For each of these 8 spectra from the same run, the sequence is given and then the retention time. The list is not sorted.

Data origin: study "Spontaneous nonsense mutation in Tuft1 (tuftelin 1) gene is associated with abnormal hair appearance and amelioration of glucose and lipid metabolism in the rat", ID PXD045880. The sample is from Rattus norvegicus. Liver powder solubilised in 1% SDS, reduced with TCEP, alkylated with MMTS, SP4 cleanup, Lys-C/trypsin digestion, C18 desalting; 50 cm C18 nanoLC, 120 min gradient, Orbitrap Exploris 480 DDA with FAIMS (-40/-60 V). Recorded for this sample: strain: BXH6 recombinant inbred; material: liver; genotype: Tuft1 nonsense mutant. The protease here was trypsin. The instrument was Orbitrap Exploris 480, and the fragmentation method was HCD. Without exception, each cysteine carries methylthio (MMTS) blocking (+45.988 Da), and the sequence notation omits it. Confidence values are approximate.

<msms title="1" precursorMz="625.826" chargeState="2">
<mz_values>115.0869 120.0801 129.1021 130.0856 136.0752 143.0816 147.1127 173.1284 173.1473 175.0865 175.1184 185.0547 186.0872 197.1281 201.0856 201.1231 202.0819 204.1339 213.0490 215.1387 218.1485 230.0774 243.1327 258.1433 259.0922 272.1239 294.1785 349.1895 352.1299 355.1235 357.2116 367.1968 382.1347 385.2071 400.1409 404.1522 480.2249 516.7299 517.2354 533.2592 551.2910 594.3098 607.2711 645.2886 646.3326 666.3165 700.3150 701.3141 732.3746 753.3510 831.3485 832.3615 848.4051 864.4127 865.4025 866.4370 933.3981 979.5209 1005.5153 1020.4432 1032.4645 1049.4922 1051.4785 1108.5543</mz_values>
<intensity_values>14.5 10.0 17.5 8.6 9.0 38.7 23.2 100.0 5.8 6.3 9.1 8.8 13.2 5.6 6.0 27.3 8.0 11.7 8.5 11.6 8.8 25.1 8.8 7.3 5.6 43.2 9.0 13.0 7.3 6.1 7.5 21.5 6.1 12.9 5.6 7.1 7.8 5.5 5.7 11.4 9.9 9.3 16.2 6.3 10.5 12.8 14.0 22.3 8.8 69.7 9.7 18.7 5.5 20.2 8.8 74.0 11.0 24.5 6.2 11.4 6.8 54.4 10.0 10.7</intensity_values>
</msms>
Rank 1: AAEILSDNVYR
Reliability: 99%
Also possible: -
Fragment assignments: y1 (175.12); y4 (551.29); y5 (666.32); y6 (753.35); y7 (866.44); y8 (979.52); y9 (1108.55); b2 (143.08); b3 (272.12); b4 (385.21); b4-H2O (367.20); a2 (115.09); a4 (357.21); immonium Y (136.08)
RT (min): 55.1

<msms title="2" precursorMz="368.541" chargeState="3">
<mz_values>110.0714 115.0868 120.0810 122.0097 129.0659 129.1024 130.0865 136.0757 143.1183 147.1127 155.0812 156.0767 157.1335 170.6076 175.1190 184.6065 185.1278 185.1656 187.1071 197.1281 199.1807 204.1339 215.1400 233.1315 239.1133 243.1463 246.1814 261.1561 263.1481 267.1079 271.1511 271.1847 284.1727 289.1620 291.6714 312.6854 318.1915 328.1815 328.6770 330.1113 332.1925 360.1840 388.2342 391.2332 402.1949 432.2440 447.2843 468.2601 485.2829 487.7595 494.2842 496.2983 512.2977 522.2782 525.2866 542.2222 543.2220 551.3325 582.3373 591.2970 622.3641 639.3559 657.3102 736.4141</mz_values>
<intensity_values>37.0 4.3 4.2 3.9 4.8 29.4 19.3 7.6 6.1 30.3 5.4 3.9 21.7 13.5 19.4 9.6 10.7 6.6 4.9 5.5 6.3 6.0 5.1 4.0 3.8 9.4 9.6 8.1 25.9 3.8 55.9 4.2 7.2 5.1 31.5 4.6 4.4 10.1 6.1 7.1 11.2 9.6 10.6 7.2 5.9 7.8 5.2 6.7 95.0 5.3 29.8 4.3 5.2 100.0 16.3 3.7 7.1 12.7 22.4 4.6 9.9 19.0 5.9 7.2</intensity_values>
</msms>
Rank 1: RGGPPGPPVNR
Reliability: 99%
Also possible: -
Fragment assignments: y1 (175.12); y2 (289.16); y3 (388.23); y4 (485.28); y4++ (243.15); y5 (582.34); y5++ (291.67); y6 (639.36); y7 (736.41); b3 (271.15); b4++ (184.61); b5++ (233.13); b6 (522.28); y4-NH3 (468.26); a6 (494.28); GP internal (155.08); PV internal (197.13)
RT (min): 22.2

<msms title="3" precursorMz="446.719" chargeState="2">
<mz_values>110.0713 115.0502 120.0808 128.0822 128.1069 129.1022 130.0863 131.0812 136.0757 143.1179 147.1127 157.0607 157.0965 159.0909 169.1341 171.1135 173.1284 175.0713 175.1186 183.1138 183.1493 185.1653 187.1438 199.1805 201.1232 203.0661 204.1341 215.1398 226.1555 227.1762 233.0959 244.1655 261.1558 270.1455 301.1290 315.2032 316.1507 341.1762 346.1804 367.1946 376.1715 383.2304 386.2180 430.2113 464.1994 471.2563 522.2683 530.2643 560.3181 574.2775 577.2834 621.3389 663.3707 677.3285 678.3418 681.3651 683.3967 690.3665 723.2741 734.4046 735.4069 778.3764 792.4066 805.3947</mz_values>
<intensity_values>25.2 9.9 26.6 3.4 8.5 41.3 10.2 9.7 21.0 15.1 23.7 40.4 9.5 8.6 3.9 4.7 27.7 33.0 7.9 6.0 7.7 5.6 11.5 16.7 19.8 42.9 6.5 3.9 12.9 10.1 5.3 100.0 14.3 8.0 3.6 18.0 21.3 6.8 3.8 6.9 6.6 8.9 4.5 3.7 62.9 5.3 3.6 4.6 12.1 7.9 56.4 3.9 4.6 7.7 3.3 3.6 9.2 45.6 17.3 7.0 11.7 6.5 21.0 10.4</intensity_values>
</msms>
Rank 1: SDLICAPK
Reliability: 99%
Also possible: -
Fragment assignments: y1 (147.11); y2 (244.17); y3 (315.20); y4 (464.20); y5 (577.28); y6 (690.37); y7 (805.39); b2 (203.07); b3 (316.15); y1-H2O (129.10); y1-NH3 (130.09); y2-H2O (226.16); a2 (175.07); LI-CO internal (199.18); LI internal (227.18); LIC internal (376.17)
RT (min): 55.3

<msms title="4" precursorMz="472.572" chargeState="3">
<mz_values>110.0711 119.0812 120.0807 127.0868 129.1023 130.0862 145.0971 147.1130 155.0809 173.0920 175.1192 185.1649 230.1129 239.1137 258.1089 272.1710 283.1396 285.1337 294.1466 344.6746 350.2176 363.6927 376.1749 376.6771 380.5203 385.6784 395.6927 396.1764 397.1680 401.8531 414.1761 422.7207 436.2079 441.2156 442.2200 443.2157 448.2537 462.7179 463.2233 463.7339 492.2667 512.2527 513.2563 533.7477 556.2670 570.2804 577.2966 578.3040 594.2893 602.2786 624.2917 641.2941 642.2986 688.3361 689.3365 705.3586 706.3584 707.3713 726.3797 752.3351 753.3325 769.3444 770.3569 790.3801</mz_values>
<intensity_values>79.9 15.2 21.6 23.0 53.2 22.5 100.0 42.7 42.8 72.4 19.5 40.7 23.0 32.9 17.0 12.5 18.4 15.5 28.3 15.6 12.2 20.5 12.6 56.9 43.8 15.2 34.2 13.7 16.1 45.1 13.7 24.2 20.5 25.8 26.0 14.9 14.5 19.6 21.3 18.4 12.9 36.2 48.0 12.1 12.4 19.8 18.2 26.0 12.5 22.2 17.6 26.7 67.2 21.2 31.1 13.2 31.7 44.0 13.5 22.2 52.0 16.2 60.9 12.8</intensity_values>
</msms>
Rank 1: LVHFEPHM(ox)HPR
Reliability: 99%
Also possible: -
Fragment assignments: y1 (175.12); y2 (272.17); y4 (556.27); y6 (790.38); y6++ (395.69); y8++ (533.75); y9++ (602.28); y9+++ (401.85); b3 (350.22); y4-CH4SO (492.27); y6-CH4SO (726.38); y6-CH4SO++ (363.69); y9-CH4SO++ (570.28); a2 (185.16); immonium H (110.07); immonium F (120.08)
RT (min): 22.6

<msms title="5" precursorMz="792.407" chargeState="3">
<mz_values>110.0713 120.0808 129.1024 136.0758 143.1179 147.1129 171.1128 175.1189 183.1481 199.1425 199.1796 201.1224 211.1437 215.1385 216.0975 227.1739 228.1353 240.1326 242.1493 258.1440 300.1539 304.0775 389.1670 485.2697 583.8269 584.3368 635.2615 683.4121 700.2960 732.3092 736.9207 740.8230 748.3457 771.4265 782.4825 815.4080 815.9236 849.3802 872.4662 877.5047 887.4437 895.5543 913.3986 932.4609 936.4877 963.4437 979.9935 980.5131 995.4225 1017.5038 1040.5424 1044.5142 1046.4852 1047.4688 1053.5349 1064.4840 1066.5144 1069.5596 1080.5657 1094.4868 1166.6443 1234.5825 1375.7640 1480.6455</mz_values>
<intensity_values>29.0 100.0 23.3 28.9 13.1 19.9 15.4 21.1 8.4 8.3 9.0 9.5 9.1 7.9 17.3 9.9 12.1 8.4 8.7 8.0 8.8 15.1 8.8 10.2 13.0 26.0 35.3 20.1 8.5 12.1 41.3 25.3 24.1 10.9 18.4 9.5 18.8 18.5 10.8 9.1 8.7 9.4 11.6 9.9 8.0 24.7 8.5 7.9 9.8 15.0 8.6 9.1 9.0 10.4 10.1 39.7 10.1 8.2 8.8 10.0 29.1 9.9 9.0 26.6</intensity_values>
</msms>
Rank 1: VASVQVVVIPCGITNTLSEEDR
Reliability: 99%
Also possible: -
Fragment assignments: y1 (175.12); y5 (635.26); y6 (748.35); y7 (849.38); y8 (963.44); y9 (1064.48); y11 (1234.58); y13 (1480.65); y13++ (740.82); b2 (171.11); b3 (258.14); b5 (485.27); b6 (584.34); b7 (683.41); b8 (782.48); b9 (895.55); y9-H2O (1046.49); y9-NH3 (1047.47); y13-NH3++ (732.31); y16-H2O++ (887.44); b3-H2O (240.13); a2 (143.12); PCG internal (304.08)
RT (min): 117.3

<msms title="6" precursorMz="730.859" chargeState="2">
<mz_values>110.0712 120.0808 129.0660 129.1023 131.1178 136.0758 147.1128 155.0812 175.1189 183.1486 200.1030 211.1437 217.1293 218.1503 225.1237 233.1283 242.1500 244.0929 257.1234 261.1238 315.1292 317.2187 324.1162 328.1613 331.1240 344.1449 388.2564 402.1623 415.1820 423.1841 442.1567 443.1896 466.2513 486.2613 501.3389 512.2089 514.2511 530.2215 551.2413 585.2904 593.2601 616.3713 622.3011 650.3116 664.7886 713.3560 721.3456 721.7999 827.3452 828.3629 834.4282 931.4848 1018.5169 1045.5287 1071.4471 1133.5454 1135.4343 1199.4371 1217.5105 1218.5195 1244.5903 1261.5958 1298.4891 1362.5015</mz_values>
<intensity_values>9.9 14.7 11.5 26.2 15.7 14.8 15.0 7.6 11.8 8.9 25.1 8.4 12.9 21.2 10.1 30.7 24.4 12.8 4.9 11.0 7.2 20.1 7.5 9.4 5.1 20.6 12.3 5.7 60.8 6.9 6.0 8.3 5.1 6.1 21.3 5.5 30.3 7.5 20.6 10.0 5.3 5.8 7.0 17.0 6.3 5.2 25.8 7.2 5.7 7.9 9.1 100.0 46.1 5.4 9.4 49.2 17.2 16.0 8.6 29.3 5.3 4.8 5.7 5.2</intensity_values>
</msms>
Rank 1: AGAQDSPLAVQVCR
Reliability: 99%
Also possible: -
Fragment assignments: y1 (175.12); y2 (324.12); y3 (423.18); y4 (551.24); y5 (650.31); y6 (721.35); y7 (834.43); y8 (931.48); y8++ (466.25); y9 (1018.52); y10 (1133.55); y11 (1261.60); b2 (129.07); b3 (200.10); b4 (328.16); b5 (443.19); b6 (530.22); y11-H2O++ (622.30); b6-H2O (512.21); GAQ internal (257.12); AQD internal (315.13); QDS internal (331.12); AQDS internal (402.16)
RT (min): 73.9

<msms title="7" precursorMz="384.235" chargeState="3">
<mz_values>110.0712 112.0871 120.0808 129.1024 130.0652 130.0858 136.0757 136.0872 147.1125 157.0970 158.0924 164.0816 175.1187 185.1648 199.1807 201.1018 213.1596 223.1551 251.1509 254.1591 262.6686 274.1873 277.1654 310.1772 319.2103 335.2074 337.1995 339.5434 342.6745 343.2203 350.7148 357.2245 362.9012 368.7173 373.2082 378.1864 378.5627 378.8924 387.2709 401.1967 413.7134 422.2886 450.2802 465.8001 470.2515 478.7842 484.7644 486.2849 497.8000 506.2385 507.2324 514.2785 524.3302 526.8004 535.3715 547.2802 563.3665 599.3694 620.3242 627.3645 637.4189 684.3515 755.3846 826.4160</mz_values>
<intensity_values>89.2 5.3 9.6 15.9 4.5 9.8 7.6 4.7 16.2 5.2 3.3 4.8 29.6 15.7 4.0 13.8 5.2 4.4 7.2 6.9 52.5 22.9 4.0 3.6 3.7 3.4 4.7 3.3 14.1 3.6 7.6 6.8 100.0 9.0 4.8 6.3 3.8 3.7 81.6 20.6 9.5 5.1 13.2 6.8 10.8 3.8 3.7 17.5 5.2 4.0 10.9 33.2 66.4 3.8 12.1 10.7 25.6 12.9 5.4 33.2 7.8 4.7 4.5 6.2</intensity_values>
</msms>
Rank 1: RPM(ox)LLHLVR
Reliability: 99%
Also possible: -
Fragment assignments: y1 (175.12); y2 (274.19); y3 (387.27); y4 (524.33); y4++ (262.67); y5 (637.42); y5++ (319.21); y8++ (497.80); b2 (254.16); b3 (401.20); b3++ (201.10); b4 (514.28); b5 (627.36); y1-NH3 (158.09); y8-CH4SO++ (465.80); b3-CH4SO (337.20); b4-CH4SO (450.28); b5-CH4SO (563.37); a4 (486.28); a5 (599.37); p-CH4SO+++ (362.90); p-NH3+++ (378.56); LV-CO internal (185.16); LV internal (213.16); LH-CO internal (223.16); LH internal (251.15); immonium H (110.07); immonium R-NH3 (112.09)
RT (min): 36.3

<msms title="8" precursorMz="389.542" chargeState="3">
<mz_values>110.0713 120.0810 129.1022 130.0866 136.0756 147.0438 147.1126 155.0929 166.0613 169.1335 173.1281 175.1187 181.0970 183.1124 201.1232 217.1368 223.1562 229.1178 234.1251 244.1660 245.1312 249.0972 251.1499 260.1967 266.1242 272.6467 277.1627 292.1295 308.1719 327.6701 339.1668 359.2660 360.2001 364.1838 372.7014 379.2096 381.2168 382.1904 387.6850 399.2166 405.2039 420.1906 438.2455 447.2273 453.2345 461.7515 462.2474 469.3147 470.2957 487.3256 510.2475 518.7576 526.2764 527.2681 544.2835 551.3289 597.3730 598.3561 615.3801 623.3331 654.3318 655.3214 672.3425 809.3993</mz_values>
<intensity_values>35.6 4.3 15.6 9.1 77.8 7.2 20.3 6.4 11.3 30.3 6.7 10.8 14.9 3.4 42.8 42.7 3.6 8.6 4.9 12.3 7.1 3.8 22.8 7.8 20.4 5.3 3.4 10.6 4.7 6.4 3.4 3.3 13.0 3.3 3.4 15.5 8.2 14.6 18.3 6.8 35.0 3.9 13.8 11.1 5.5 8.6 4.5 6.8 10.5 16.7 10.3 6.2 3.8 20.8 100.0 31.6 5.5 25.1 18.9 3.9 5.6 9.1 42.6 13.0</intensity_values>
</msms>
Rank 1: IMIHQPSGGAR
Reliability: 99%
Also possible: -
Fragment assignments: y1 (175.12); y4 (360.20); y5 (447.23); y6 (544.28); y6++ (272.65); y7 (672.34); y8 (809.40); y8++ (405.20); y9++ (461.75); y10++ (527.27); b2 (245.13); b5 (623.33); y6-H2O (526.28); y7-H2O (654.33); y7-NH3 (655.32); y7-H2O++ (327.67); y9-NH3++ (453.23); y10-NH3++ (518.76); a2 (217.14); IH-CO internal (223.16); IH internal (251.15); HQ internal (266.12); IHQ internal (379.21); MIH internal (382.19); MIHQ internal (510.25); immonium H (110.07)
RT (min): 26.3